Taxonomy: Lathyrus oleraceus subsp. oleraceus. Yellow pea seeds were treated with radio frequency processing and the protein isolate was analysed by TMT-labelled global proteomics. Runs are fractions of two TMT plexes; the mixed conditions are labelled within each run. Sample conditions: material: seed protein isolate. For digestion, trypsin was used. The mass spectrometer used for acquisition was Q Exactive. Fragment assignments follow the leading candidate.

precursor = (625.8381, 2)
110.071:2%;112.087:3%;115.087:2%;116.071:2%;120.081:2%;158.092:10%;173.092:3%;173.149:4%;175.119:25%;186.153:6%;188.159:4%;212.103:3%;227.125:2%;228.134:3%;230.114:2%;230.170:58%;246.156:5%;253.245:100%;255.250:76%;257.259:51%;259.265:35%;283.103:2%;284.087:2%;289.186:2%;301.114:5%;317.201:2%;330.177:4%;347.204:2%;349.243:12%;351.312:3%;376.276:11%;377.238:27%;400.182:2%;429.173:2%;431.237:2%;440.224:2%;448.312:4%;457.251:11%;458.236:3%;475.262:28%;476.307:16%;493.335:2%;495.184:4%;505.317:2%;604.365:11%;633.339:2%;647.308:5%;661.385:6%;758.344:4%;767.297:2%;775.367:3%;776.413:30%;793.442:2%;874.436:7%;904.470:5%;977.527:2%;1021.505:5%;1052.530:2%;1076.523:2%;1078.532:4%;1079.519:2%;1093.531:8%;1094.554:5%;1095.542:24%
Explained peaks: 175.12 y1+, 246.16 y2+, 347.20 y3+, 475.26 y4+, 647.31 y6+, 775.37 y7+, 874.44 y8+, 377.24 b1+, 476.31 b2+, 604.37 b3+, 661.39 b4+, 776.41 b5+, 904.47 b6+, 158.09 y1-NH3+, 330.18 y3-NH3+, 457.25 y4-H2O+, 458.24 y4-NH3+, 758.34 y7-NH3+, 349.24 a1+, 448.31 a2+, 301.11 QGD internal, 400.18 VQGD internal, 429.17 QGDQ internal, 112.09 Imm-R-NH3, 120.08 Imm-F, 230.17 cleaved tag
Candidates: {"(tmt)-FVQGDQTAR": 0.99}
Elemental formula: C51[13C]4H88N15[15N]O17 | Theoretical neutral mass: 1249.6618 Da | Error: -0.1 ppm | Backbone bonds with an ion: 8 of 8 | Neutral mass: 1249.662 Da